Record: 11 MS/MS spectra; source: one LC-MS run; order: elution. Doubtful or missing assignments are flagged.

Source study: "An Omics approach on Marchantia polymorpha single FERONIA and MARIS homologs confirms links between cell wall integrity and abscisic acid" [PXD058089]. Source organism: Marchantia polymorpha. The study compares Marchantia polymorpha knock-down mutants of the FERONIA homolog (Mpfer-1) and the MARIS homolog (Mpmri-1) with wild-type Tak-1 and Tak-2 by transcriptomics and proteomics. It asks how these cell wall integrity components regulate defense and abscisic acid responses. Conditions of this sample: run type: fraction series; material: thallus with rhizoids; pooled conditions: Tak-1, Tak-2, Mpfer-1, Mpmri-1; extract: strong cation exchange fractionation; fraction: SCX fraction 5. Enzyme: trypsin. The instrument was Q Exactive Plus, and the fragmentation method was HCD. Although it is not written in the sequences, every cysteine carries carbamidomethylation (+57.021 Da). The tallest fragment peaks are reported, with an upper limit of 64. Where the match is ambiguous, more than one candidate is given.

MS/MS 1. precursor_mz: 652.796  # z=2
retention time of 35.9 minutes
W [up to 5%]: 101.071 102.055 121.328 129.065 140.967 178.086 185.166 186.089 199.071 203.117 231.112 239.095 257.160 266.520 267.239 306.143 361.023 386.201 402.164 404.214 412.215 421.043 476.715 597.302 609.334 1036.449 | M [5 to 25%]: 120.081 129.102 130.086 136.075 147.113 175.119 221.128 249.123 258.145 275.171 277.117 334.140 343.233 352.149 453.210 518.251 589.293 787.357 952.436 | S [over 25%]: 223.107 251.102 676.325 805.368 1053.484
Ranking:
1. SYTFESANEQK at M+1 (prob. 99%)
Matched intensity: 86%
Protein's organism: Marchantia polymorpha
Peak labels: y1 at 147.113; y2 at 275.171; y3 at 404.214; y4 at 518.251; y5 at 589.293; y6 at 676.325; y7 at 805.368; y8 at 952.436; y9 at 1053.484; b2 at 251.102; b3 at 352.149; y1-H2O at 129.102; y1-NH3 at 130.086; y2-H2O at 257.160; y2-NH3 at 258.145; y3-H2O at 386.201; y7-H2O at 787.357; y9-NH3 at 1036.449; b3-H2O at 334.140; a2 at 223.107; AN internal at 186.089; TF-CO internal at 221.128; TF-H2O internal at 231.112; TF internal at 249.123; FE internal at 277.117; ESAN internal at 402.164; imm. Q at 101.071; imm. E at 102.055; imm. F at 120.081; imm. Y at 136.075

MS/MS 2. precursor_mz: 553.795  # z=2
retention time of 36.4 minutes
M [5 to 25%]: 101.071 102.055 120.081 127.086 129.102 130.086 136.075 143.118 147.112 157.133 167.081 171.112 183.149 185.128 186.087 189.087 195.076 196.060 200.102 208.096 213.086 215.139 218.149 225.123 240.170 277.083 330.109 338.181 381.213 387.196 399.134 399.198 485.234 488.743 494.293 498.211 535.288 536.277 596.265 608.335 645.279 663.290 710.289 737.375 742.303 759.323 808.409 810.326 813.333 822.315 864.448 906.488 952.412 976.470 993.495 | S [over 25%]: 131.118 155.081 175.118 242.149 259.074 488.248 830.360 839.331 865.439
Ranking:
1. IQGAQ[Deamidated]NIYAK (prob. 90%)
2. IQGAQN[Deamidated]IYAK (prob. 10%)
The fragments leave the site open.
Matched intensity: 35%
Peak labels, assuming the first: y1 at 147.112; y2 at 218.149; y3 at 381.213; y4 at 494.293; y5 at 608.335; y6 at 737.375; y7 at 808.409; y8 at 865.439; y9 at 993.495; b2 at 242.149; y1-H2O at 129.102; y1-NH3 at 130.086; y9-NH3 at 976.470; y9-NH3(2+) at 488.743; b2-NH3 at 225.123; b6-NH3 at 596.265; imm. Q at 101.071; imm. Y at 136.075

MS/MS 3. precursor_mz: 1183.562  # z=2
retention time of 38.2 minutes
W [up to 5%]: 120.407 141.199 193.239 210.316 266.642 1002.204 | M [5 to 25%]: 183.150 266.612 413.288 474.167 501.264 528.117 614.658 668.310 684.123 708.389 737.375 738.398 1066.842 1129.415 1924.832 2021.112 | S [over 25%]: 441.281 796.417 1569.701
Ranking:
1. KAAAVPAENDEEQTDPPTPAGEK at M+1 (prob. 60%)
Peak labels: y5 at 501.264; y8 at 796.417; y18 at 1924.832; b5 at 441.281; b15 at 1569.701; b13-H2O(2+) at 668.310; a5 at 413.288

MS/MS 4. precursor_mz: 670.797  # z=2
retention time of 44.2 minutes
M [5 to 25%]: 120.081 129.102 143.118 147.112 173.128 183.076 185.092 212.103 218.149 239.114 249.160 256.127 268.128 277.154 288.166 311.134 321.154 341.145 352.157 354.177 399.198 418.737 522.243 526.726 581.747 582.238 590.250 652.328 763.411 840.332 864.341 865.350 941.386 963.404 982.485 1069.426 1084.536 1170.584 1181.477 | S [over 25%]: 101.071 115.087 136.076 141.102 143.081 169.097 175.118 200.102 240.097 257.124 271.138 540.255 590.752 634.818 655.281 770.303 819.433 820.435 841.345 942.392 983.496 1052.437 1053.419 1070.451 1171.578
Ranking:
1. AAQQTADDW[Oxidation]YR (prob. 70%)
Peak labels: y1 at 175.118; y3 at 540.255; y4 at 655.281; y5 at 770.303; y6 at 841.345; y7 at 942.392; y8 at 1070.451; b2 at 143.081; b3 at 271.138; b4 at 399.198; y2-NH3 at 321.154; y3-H2O at 522.243; y8-H2O at 1052.437; y8-NH3 at 1053.419; y8-H2O(2+) at 526.726; y9-NH3 at 1181.477; y9-H2O(2+) at 590.752; a2 at 115.087; AQ internal at 200.102; QQ internal at 257.124; imm. Q at 101.071; imm. Y at 136.076

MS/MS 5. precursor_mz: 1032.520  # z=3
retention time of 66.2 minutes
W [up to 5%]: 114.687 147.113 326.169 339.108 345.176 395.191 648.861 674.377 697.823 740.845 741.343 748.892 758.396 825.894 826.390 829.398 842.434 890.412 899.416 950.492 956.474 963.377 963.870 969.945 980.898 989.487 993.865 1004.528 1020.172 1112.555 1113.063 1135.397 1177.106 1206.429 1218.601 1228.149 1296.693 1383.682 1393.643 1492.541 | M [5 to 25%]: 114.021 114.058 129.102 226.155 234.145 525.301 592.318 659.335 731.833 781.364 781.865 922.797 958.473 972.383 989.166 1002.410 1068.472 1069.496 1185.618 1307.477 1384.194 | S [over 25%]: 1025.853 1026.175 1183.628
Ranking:
1. EPTPSETKSEPVESVAEIPKAEVPAQESK at M+2 (prob. 90%)
Matched intensity: 70%
Peak labels: y1 at 147.113; y2 at 234.145; y6 at 659.335; y7 at 758.396; y9 at 958.473; y11 at 1183.628; y11(2+) at 592.318; y12 at 1296.693; y12(2+) at 648.861; y14(2+) at 748.892; y19(2+) at 1004.528; y21(2+) at 1112.555; y26(2+) at 1383.682; y26(3+) at 922.797; b17(2+) at 899.416; y1-H2O at 129.102; y3-H2O at 345.176; y23-NH3(2+) at 1218.601; b10-H2O at 1068.472; b13-H2O at 1393.643; b13-NH3(2+) at 697.823; b14-H2O(2+) at 740.845; b14-NH3(2+) at 741.343; b16-H2O(2+) at 825.894; b16-NH3(2+) at 826.390; b17-H2O(2+) at 890.412; parent-H2O(3+) at 1025.853; parent-NH3(3+) at 1026.175; PK internal at 226.155; EPV internal at 326.169; PKAEV internal at 525.301; y21(2+)+i at 1113.063; y26(2+)+i at 1384.194

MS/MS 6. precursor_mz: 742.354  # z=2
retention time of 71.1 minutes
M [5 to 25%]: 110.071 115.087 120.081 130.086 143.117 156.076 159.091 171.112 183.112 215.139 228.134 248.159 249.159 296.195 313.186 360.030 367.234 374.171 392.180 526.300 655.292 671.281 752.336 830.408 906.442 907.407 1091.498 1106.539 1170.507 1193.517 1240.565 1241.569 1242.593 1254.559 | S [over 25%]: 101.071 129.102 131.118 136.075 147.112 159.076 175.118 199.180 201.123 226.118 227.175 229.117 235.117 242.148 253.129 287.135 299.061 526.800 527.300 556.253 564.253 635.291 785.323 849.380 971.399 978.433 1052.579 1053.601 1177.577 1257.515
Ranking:
1. LLSAQWNDGM[Oxidation]VPH (prob. 99%)
Matched intensity: 32%
Protein's organism: Marchantia polymorpha
Peak labels: y1 at 156.076; y2 at 253.129; y5 at 556.253; y6 at 671.281; y7 at 785.323; y8 at 971.399; y10 at 1170.507; b2 at 227.175; y2-H2O at 235.117; y8-CH4SO at 907.407; b3-H2O at 296.195; b4-H2O at 367.234; a2 at 199.180; SAQ internal at 287.135; imm. Q at 101.071; imm. H at 110.071; imm. W at 159.091

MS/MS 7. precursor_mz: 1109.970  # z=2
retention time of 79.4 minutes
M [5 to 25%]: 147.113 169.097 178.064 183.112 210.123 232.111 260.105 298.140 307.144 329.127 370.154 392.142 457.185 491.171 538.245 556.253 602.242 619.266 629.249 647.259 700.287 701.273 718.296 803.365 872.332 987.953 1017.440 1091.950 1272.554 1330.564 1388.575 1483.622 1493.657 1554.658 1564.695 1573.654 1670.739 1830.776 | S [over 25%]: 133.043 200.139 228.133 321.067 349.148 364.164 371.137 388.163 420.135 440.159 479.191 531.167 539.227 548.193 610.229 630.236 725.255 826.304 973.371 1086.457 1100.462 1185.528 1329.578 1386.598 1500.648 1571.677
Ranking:
1. QVCCVANGGSVLFTDMDGCK at M+1 (prob. 99%)
Matched intensity: 79%
Peak labels: y1 at 147.113; y2 at 307.144; y3 at 364.164; y4 at 479.191; y5 at 610.229; y6 at 725.255; y7 at 826.304; y8 at 973.371; y9 at 1086.457; y10 at 1185.528; y11 at 1272.554; y12 at 1329.578; y13 at 1386.598; y14 at 1500.648; y15 at 1571.677; y16 at 1670.739; y17 at 1830.776; b2 at 228.133; b3 at 388.163; b4 at 548.193; b5 at 647.259; b6 at 718.296; y14-NH3 at 1483.622; y15-NH3 at 1554.658; b2-H2O at 210.123; b3-H2O at 370.154; b3-NH3 at 371.137; b4-NH3 at 531.167; b5-H2O at 629.249; b5-NH3 at 630.236; b6-H2O at 700.287; b6-NH3 at 701.273; b8-NH3 at 872.332; a2 at 200.139; a5 at 619.266; parent-H2O(2+) at 1100.462; VC-CO internal at 232.111; VC internal at 260.105; CC internal at 321.067; VCC internal at 420.135; CCVA internal at 491.171; imm. C(cam) at 133.043

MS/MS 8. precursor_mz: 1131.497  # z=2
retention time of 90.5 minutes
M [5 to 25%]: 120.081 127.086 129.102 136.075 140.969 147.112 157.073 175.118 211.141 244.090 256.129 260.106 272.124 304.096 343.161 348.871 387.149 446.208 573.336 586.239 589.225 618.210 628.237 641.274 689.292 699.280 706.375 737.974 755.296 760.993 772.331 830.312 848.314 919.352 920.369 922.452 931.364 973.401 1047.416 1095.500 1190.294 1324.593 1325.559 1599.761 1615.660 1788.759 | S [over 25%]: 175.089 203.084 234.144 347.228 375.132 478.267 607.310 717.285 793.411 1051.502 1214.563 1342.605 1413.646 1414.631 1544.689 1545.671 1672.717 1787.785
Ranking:
1. AMGDVDGAMAQYEESVEMLSK at M+1 (prob. 99%)
Matched intensity: 70%
Protein's organism: Marchantia polymorpha
Peak labels: y1 at 147.112; y2 at 234.144; y3 at 347.228; y4 at 478.267; y5 at 607.310; y6 at 706.375; y7 at 793.411; y8 at 922.452; y9 at 1051.502; y10 at 1214.563; y11 at 1342.605; y12 at 1413.646; y13 at 1544.689; y16 at 1787.785; b2 at 203.084; b3 at 260.106; b4 at 375.132; b6 at 589.225; b8 at 717.285; b9 at 848.314; b10 at 919.352; b11 at 1047.416; y1-H2O at 129.102; y11-H2O at 1324.593; b7-H2O at 628.237; b8-H2O at 699.280; b9-H2O at 830.312; a2 at 175.089; a8 at 689.292; DGA internal at 244.090; GDV internal at 272.124; MGD internal at 304.096; VDGA internal at 343.161; GDVD internal at 387.149; imm. Y at 136.075

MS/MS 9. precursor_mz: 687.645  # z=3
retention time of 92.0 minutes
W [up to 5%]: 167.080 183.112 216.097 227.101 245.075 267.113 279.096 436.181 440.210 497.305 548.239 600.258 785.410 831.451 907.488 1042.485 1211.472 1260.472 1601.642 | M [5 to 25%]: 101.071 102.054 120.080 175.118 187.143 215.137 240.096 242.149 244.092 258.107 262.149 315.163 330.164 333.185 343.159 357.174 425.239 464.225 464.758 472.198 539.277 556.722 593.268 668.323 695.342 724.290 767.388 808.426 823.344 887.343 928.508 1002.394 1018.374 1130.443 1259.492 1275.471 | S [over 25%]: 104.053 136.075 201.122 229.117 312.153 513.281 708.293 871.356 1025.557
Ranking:
1. DITLNGAVEQM[Oxidation]YDEMASR at M+2 (prob. 95%)
Matched intensity: 61%
Peak labels: y1 at 175.118; y2 at 262.149; y3 at 333.185; y4 at 464.225; y5 at 593.268; y6 at 708.293; y7 at 871.356; y7(2+) at 436.181; b2 at 229.117; b3 at 330.164; b3-H2O at 312.153; b4-H2O at 425.239; b5-H2O at 539.277; b7-NH3 at 668.323; b8-NH3 at 767.388; a2 at 201.122; IT-CO internal at 187.143; IT internal at 215.137; EQ-H2O internal at 240.096; DE internal at 245.075; EQ internal at 258.107; YD internal at 279.096; VEQ internal at 357.174; imm. Q at 101.071; imm. E at 102.054; imm. M at 104.053; imm. Y at 136.075

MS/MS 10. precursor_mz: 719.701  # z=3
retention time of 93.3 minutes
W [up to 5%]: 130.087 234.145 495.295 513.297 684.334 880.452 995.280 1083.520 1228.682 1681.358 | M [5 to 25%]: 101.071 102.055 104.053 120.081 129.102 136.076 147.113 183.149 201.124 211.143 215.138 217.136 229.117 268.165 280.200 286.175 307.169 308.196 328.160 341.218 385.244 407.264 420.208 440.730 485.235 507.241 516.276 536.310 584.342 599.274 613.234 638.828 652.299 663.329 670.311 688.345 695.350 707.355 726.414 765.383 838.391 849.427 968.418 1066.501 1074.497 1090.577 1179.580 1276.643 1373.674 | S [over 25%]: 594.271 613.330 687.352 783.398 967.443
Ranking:
1. VGDAAGQAIPPLVEMLSSGSEK at M+1 (prob. 99%)
Matched intensity: 59%
Peak labels: y1 at 147.113; y4 at 420.208; y5 at 507.241; y6 at 594.271; y7 at 707.355; y8 at 838.391; y9 at 967.443; y10 at 1066.501; y11 at 1179.580; y12 at 1276.643; y12(2+) at 638.828; y13 at 1373.674; y13(2+) at 687.352; b7 at 599.274; b8 at 670.311; b9 at 783.398; b10 at 880.452; b12 at 1090.577; y1-NH3 at 130.087; b8-H2O at 652.299; b9-H2O at 765.383; a2 at 129.102; IP-CO internal at 183.149; LS internal at 201.124; IP internal at 211.143; VE internal at 229.117; IPP internal at 308.196; AAGQ internal at 328.160; PPLV internal at 407.264; PPLVE internal at 536.310; imm. Q at 101.071; imm. E at 102.055; imm. M at 104.053

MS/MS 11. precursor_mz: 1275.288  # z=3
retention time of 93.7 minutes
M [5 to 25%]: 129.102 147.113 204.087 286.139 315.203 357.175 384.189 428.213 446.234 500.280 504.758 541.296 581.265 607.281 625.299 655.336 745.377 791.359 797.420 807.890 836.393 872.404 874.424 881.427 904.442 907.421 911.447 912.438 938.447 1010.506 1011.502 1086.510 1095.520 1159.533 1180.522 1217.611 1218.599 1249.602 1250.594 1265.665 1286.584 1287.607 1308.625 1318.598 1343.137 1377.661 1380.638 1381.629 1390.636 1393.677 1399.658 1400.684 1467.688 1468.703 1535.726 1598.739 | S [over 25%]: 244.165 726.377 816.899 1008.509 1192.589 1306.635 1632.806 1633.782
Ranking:
1. DGIAALNQEVM[Oxidation]QLGQSLYNQPGTAGGPSPGGAPEGGAAPK at M+2 (prob. 85%)
2. DGIAALNQEVM[Oxidation]QLGQSLYN[Deamidated]QPGTAGGPSPGGAPEGGAAPK at M+1 (prob. 5%)
A deamidated peptide is hard to tell from a heavier isotope of the unmodified one.
Matched intensity: 63%
Protein's organism: Marchantia polymorpha
Peak labels, assuming the first: y1 at 147.113; y2 at 244.165; y3 at 315.203; y6 at 500.280; y8 at 726.377; y9 at 797.420; y11 at 911.447; y12 at 1008.509; y12(2+) at 504.758; y14 at 1192.589; y15 at 1249.602; y16 at 1306.635; y17 at 1377.661; y19 at 1535.726; y20 at 1632.806; y20(2+) at 816.899; b3 at 286.139; b4 at 357.175; b5 at 428.213; b6 at 541.296; b7 at 655.336; b9 at 912.438; b10 at 1011.502; b12 at 1286.584; y1-H2O at 129.102; y20-H2O(2+) at 807.890; y21-NH3(2+) at 872.404; QPGT internal at 384.189